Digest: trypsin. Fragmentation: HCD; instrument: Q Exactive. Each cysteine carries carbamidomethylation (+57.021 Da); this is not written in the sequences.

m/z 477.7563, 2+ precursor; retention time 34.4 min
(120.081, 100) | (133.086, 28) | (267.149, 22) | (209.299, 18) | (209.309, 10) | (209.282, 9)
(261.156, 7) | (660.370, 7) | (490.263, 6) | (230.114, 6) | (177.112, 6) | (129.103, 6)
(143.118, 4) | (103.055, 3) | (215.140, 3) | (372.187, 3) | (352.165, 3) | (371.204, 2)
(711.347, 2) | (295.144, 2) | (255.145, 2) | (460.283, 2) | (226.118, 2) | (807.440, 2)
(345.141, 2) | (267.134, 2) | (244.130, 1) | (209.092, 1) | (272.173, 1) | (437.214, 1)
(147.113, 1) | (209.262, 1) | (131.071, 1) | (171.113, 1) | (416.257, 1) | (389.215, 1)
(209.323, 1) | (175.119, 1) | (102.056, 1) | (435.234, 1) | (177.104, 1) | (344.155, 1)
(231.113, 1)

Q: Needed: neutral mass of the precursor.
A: 953.498 Da, calculated as (m/z − 1.00728) × 2.

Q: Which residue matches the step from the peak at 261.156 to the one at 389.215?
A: Peak-to-peak difference 128.059; matches glutamine (Q), residue mass 128.059.

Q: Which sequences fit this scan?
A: FFGITQNK
Certainty: 99%

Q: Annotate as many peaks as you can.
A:
immonium F 120.081
a2 267.149
y2 261.156
y6 660.370
y4 490.263
TQ internal 230.114
y1-H2O 129.103
GI-CO internal 143.118
IT internal 215.140
y3-NH3 372.187
b3 352.165
y3-H2O 371.204
b2 295.144
y7 807.440
y2-NH3 244.130
y1 147.113
GI internal 171.113
y3 389.215
TQN internal 344.155

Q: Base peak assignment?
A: You are looking at immonium F at m/z 120.081, which corresponds to the immonium ion of phenylalanine.

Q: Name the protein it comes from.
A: WSC domain-containing protein (BOX15_Mlig024181g1, A0A267DDF4), residues 17 to 24.